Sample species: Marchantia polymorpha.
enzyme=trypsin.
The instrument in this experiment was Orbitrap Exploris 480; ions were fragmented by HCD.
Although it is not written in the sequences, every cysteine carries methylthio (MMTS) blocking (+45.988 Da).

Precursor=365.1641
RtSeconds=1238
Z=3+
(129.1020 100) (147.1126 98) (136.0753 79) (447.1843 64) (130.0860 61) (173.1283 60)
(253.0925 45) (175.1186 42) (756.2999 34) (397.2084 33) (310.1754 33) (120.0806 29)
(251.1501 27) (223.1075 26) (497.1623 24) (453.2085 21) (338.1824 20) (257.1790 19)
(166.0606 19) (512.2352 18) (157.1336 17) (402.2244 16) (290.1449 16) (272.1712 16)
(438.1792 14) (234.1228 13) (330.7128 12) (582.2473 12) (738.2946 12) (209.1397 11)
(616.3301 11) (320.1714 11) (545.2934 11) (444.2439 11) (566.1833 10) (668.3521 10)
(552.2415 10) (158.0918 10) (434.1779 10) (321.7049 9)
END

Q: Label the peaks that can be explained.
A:
129.10 y1-H2O+
130.09 y1-NH3+
136.08 Imm-Y
147.11 y1+
173.13 a2+
251.15 IH internal
253.09 HD internal
310.18 y2+
320.17 b3-H2O+
338.18 b3+
397.21 y3+
438.18 y7-H2O++
447.18 y7++
453.21 b4+
497.16 HDED internal
512.24 y4+
582.25 b5+
738.29 y6-H2O+
756.30 y6+

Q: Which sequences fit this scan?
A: SIHDEDSYK
Chance of being right: 99%